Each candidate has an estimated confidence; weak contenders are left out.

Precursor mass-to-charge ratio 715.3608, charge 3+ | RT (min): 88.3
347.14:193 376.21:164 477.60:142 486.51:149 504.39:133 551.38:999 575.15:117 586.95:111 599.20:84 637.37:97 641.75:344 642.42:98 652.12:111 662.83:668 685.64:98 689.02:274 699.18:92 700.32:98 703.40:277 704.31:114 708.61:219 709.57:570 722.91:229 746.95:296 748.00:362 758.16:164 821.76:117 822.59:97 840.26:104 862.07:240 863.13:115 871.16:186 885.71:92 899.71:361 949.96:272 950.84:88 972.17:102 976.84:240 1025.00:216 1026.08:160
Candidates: {"(+229.16)-IGSGDVLTFYDGDDLTAR": "high, 90%"}
Elemental formula: C91[13C]4H147N22[15N]O33 | Intensity explained: 47% | Bond coverage: 9 of 17 | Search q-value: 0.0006 | Observed mass: 2143.061 Da | Order not shown by the fragments: I1-V6, G12-D13, D14-L15, A17-R18
Ion assignments:
347.14 193 y3
376.21 164 unknown
477.60 142 unknown
486.51 149 unknown
504.39 133 unknown
551.38 999 b9-H2O^2
575.15 117 y5
586.95 111 y10^2
599.20 84 unknown
637.37 97 y11^2
641.75 344 b10^2
642.42 98 unknown
652.12 111 unknown
662.83 668 unknown
685.64 98 unknown
689.02 274 unknown
699.18 92 b11^2
700.32 98 unknown
703.40 277 unknown
704.31 114 unknown
708.61 219 unknown
709.57 570 unknown
722.91 229 unknown
746.95 296 y7
748.00 362 unknown
758.16 164 b6
821.76 117 unknown
822.59 97 unknown
840.26 104 unknown
862.07 240 y8
863.13 115 y8 13C
871.16 186 b7
885.71 92 unknown
899.71 361 b15^2
949.96 272 b16^2
950.84 88 unknown
972.17 102 b8
976.84 240 unknown
1025.00 216 y9
1026.08 160 y9 13C

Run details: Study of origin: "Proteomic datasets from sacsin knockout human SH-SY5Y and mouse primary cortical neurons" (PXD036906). Origin (species): Mus musculus. The protease used was trypsin. Fragmentation by CID. Fragment tolerance: 0.5 m/z.